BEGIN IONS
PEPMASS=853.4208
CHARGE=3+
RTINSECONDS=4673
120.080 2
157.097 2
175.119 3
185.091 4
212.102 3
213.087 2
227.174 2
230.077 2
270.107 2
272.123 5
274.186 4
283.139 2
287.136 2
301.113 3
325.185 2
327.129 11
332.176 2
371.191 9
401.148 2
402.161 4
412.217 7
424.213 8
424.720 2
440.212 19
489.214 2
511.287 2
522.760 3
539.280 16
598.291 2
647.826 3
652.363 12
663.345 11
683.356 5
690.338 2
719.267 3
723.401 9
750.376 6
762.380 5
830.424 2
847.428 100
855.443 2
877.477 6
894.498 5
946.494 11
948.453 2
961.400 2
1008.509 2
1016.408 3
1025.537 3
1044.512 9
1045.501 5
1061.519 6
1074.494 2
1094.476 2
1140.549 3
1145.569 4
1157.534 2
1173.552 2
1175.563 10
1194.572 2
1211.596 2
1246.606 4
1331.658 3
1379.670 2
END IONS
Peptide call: DPNIVIAK(carb)MDATANDVPSPYEVR (90%)
Formula: C110H176N30O38S
Mass error: -3.0 ppm
Matched intensity: 76%
Neutral mass: 2557.241 Da
Order taken from the database: D1-P2, P19-E21
Identified fragments: 175.119 = y1, 185.091 = a2, 212.102 = internal PN, 213.087 = b2, 230.077 = internal ND, 274.186 = y2, 301.113 = internal AND, 325.185 = internal PNI, 327.129 = b3, 332.176 = y5^2+, 402.161 = internal TAND, 412.217 = a4, 424.213 = y7^2+, 440.212 = b4, 489.214 = internal AK(carb)MD, 511.287 = a5, 539.280 = b5, 647.826 = b12-H2O^2+, 652.363 = b6, 663.345 = y5, 723.401 = b7, 750.376 = y6, 847.428 = y7, 877.477 = b8-NH3, 894.498 = b8, 946.494 = y8, 948.453 = b18^2+, 1008.509 = b9-NH3, 1025.537 = b9, 1061.519 = y9, 1140.549 = b10, 1175.563 = y10, 1194.572 = b11-NH3, 1211.596 = b11, 1246.606 = y11

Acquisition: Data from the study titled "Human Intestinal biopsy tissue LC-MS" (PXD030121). This sample is of Homo sapiens origin. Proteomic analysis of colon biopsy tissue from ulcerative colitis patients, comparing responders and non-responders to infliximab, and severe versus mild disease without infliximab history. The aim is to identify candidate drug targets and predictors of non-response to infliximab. The sample: material: colon biopsy tissue; clinical group: severe ulcerative colitis; treatment: none (no infliximab history). The digesting enzyme was trypsin. Fragment spectra were generated by HCD and measured on Orbitrap Exploris 480.